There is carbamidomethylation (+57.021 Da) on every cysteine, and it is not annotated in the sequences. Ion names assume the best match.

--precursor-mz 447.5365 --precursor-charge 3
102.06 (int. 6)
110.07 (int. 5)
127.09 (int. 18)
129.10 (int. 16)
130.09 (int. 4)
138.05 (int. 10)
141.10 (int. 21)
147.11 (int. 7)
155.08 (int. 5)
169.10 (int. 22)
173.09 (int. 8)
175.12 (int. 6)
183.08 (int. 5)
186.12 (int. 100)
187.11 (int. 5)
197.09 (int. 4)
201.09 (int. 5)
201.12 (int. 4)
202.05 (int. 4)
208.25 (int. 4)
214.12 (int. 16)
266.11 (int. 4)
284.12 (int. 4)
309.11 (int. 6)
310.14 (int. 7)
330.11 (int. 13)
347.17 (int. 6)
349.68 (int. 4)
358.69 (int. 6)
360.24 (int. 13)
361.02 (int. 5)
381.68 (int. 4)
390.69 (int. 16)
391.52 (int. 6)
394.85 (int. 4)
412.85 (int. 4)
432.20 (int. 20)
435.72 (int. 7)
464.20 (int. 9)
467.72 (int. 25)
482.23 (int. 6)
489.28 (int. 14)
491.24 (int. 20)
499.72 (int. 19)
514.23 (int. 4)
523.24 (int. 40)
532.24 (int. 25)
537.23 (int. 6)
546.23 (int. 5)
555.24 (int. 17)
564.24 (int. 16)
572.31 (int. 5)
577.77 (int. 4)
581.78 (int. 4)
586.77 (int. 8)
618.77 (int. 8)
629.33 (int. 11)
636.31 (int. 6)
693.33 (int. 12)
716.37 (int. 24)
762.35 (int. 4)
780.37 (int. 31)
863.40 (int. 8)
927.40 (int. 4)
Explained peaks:
* 147.11 = y1 +K
* 360.24 = y3 +GR
* 489.28 = y4 +E
* 636.31 = y5 +M[Oxidation]
* 693.33 = y6 +G
* 347.17 = y6²⁺
* 780.37 = y7 +S
* 390.69 = y7²⁺
* 927.40 = y8 +M[Oxidation]
* 464.20 = y8²⁺
* 499.72 = y9²⁺ +A
* 564.24 = y10²⁺ +E
* 214.12 = b2 +NV
* 129.10 = y1-H2O
* 130.09 = y1-NH3
* 572.31 = y5-CH4SO
* 629.33 = y6-CH4SO
* 716.37 = y7-CH4SO
* 762.35 = y7-H2O
* 358.69 = y7-CH4SO²⁺
* 381.68 = y7-H2O²⁺
* 863.40 = y8-CH4SO
* 432.20 = y8-CH4SO²⁺
* 467.72 = y9-CH4SO²⁺
* 532.24 = y10-CH4SO²⁺
* 555.24 = y10-H2O²⁺
* 197.09 = b2-NH3
* 186.12 = a2
* 173.09 = int(EA-CO)
* 183.08 = int(EA-H2O)
* 201.09 = int(EA)
* 102.06 = E immonium
Peptide: NVEAM[Oxidation]SGM[Oxidation]EGRK
Probability: 0.99
Lower-ranked matches: n/a
Modified residues: oxidation on M5 and oxidation on M8; Chemical formula: C51H89N17O21S2; Precursor error: +1.2 ppm; Share of listed intensity explained: 63%; Bonds covered: 9 of 11; Source protein: Troponin I, slow skeletal muscle (TNNI1, P19237); Protein positions: 164-175; Species: Homo sapiens; Neutral mass: 1339.588 Da; Residues the ladder does not order: N1-V2, G10-R11

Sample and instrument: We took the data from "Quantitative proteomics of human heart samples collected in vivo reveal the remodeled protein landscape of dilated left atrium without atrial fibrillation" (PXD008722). The material is from Homo sapiens. Experimental condition: material: right atrium biopsy; clinical group: mitral valve regurgitation; fraction: 7. The digest was prepared with trypsin. Fragmentation: HCD; instrument: Q Exactive.